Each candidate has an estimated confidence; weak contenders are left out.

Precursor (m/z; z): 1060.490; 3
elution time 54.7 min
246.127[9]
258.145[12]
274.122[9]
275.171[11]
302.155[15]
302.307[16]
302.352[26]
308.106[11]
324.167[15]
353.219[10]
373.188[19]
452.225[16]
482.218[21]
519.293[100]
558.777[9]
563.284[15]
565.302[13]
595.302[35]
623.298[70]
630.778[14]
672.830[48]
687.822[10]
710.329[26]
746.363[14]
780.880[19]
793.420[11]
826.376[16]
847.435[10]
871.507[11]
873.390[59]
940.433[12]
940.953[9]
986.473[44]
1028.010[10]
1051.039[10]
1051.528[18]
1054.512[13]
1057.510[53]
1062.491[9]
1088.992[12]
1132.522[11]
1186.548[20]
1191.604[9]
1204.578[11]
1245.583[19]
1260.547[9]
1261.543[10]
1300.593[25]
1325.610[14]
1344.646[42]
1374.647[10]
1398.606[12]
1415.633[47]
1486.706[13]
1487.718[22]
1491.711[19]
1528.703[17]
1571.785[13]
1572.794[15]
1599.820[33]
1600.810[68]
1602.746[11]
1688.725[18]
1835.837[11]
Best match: SVHQLVEHADEVFC[Carbamidomethyl]IDNEALYDIC[Carbamidomethyl]FR (99%)
Mods: carbamidomethylation on C14 and carbamidomethylation on C24 | Molecular formula: C139H207N37O45S2 | Calculated mass: 3178.4488 Da | Source protein: Tubulin beta chain (QR46_4886, A0A132NM57) | Residues: 188-213 | Protein's organism: Giardia duodenalis | Measured neutral mass: 3178.448 Da
Annotated peaks:
mz,ion
246.127,int. C[Carbamidomethyl]I-CO
274.122,int. C[Carbamidomethyl]I
308.106,int. FC[Carbamidomethyl]
324.167,b3
452.225,b4
482.218,y3
558.777,b10 2+
565.302,b5
595.302,y4
623.298,b11 2+
672.830,b12 2+
710.329,y5
746.363,b13 2+
793.420,b7
826.376,b14 2+
873.390,y6
940.433,b16 2+
986.473,y7
1057.510,y8
1088.992,b19-NH3 2+
1186.548,y9
1245.583,b11
1300.593,y10
1344.646,b12
1398.606,y11-NH3
1415.633,y11
1491.711,b13
1528.703,y12
1688.725,y13

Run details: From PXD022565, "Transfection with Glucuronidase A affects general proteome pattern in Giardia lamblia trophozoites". Sample: Giardia duodenalis assemblage B. Sample conditions: strain: WBC6; material: trophozoites; genotype: wild type (untransfected); medium: modified TYI-S-33. Proteins were digested with trypsin. Data were collected with HCD fragmentation on Q Exactive HF.